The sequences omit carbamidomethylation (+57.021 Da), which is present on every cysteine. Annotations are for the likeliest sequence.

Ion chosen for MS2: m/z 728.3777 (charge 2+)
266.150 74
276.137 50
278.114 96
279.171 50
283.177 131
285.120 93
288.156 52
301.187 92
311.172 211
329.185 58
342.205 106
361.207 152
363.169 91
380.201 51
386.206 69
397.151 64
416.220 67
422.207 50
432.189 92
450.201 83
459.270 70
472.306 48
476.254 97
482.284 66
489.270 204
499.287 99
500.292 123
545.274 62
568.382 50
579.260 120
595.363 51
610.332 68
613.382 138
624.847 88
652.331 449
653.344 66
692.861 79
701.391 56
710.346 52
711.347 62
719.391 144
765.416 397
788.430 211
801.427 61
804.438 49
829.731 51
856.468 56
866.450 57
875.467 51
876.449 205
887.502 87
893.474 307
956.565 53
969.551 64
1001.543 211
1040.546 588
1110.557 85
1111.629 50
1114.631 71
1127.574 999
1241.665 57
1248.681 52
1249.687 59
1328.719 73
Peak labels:
y3+ +DVK 361.207
y4+ +Q 489.270
y5+ +Y 652.331
y6+ +L 765.416
y7+ +Q 893.474
y8+ +F 1040.546
y9+ +S 1127.574
b4+ 329.185
b5+ +S 416.220
b8+ +FQL 804.438
y7-H2O+ 875.467
y7-NH3+ 876.449
y9-NH3+ 1110.557
b4-H2O+ 311.172
b6-H2O+ 545.274
a4+ 301.187
int FQ 276.137
int SLS 288.156
int SFQ 363.169
int LSFQ 476.254
Proposed sequence: GASLSFQLYQDVK (prob. 0.99)
Mods: none
Calculated mass: 1454.7405 Da
Error: +0.2 ppm
Explained intensity: 55%
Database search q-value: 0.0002
Protein match: Uncharacterized protein (MXAN_2454, Q1D9J9)
Position in protein: 61-73
Taxon: Myxococcus xanthus
Measured neutral mass: 1454.741 Da
Specificity: one end was not made by the enzyme

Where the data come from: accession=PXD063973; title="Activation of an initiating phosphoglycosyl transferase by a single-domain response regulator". The specimen is from Myxococcus xanthus DK 1622. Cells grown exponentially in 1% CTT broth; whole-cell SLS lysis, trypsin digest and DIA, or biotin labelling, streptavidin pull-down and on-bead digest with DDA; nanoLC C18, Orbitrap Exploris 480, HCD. Sample conditions: strain: DK1622 background; material: cells. Digestion protease: trypsin. Instrument = Orbitrap Exploris 480; fragmentation = HCD.